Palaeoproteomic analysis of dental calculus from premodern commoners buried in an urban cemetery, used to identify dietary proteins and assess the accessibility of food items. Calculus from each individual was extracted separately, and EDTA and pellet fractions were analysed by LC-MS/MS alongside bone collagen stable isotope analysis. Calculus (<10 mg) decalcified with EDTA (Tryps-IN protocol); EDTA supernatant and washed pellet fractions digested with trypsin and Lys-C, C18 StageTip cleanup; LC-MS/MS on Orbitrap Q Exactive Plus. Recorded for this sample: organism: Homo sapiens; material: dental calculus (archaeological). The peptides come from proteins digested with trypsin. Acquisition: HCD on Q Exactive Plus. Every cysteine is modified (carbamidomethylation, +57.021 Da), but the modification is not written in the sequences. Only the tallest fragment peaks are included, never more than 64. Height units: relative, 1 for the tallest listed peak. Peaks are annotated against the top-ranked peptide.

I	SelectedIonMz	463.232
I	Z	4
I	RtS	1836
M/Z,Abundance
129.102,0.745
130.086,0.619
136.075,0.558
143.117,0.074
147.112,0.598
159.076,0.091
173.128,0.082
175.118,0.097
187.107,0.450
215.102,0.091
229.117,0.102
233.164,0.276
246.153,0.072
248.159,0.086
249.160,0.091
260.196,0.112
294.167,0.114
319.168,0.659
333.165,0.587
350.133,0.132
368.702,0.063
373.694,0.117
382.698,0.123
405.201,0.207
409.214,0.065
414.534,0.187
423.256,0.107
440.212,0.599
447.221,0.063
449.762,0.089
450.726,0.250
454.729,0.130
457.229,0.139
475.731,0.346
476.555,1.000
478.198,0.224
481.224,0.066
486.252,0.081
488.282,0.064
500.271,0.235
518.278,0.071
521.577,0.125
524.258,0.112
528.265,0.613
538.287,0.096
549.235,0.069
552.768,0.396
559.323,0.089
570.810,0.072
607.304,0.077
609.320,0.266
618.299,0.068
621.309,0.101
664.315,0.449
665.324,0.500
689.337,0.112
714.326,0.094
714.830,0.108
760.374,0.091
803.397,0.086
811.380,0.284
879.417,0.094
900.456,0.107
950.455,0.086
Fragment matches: 129.102 (y1-H2O), 130.086 (y1-NH3), 136.075 (immonium Y), 147.112 (y1), 187.107 (internal-VD-CO), 215.102 (internal-VD), 229.117 (b3 2+), 260.196 (y2), 294.167 (b2), 333.165 (b5 2+), 350.133 (internal-ADY), 373.694 (y6 2+), 382.698 (b6 2+), 414.534 (b11 3+), 423.256 (y3), 440.212 (b7 2+), 450.726 (y8 2+), 457.229 (b3), 475.731 (b8 2+), 476.555 (b13 3+), 486.252 (y9 2+), 500.271 (a4), 524.258 (b9 2+), 528.265 (b4), 538.287 (y4), 552.768 (b10 2+), 609.320 (y5), 665.324 (b5), 714.326 (b13 2+), 714.830 (b13 2+ M+1), 803.397 (y7), 879.417 (b7), 900.456 (y8), 950.455 (b8)
Candidate: RHYAHVDAPGHADYIK [0.99]
Molecular formula: C83H120N26O23; Calculated monoisotopic mass: 1848.9020 Da; Intensity explained: 71%; Bonds covered: 14 of 15; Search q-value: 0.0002